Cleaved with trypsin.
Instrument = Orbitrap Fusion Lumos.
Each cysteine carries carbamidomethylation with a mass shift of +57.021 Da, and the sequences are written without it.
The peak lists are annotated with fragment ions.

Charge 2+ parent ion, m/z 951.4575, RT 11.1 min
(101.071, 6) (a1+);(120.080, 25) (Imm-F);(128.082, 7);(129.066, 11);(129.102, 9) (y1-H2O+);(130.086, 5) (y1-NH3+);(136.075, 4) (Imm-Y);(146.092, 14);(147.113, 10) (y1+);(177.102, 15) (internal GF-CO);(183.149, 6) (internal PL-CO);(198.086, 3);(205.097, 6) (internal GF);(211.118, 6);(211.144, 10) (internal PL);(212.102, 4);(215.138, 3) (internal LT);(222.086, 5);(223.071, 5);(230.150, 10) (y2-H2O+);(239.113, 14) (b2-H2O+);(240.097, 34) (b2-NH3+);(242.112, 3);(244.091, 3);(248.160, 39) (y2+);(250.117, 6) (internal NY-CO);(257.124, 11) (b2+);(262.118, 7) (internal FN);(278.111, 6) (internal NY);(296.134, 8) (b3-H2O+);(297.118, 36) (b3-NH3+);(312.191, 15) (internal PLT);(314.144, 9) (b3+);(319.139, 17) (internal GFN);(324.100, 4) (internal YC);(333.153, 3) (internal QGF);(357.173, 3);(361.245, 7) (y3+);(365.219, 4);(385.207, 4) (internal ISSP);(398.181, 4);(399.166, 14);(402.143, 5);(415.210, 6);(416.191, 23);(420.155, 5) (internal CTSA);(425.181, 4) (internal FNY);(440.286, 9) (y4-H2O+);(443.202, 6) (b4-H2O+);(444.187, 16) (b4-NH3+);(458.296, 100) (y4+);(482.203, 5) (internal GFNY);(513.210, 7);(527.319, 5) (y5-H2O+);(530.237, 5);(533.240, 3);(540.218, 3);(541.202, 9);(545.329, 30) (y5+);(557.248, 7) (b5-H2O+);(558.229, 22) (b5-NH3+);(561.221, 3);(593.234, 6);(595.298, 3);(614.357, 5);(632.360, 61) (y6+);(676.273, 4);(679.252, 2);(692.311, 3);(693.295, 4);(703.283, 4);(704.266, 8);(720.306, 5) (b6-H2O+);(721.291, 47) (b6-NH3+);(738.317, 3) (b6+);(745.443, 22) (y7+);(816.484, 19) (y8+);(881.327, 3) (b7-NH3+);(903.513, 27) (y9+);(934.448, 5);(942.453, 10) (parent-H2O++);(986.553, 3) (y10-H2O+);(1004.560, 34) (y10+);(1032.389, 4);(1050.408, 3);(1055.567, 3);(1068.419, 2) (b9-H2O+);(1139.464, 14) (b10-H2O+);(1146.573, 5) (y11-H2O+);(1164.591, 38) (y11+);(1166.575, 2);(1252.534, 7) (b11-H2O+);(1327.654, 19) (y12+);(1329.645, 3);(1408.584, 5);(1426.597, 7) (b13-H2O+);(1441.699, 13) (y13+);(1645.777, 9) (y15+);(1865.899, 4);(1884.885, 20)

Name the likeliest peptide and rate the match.
1. QQGFNYCTSAISSPLTK | 99%

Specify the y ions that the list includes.
y1, y2, y3, y4, y5, y6, y7, y8, y9, y10, y11, y12, y13 and y15.

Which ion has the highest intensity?
The peak at m/z 458.296 is assigned to y4+, which represents the last 4 residues (PLTK), charge 1+.

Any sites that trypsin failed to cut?
No.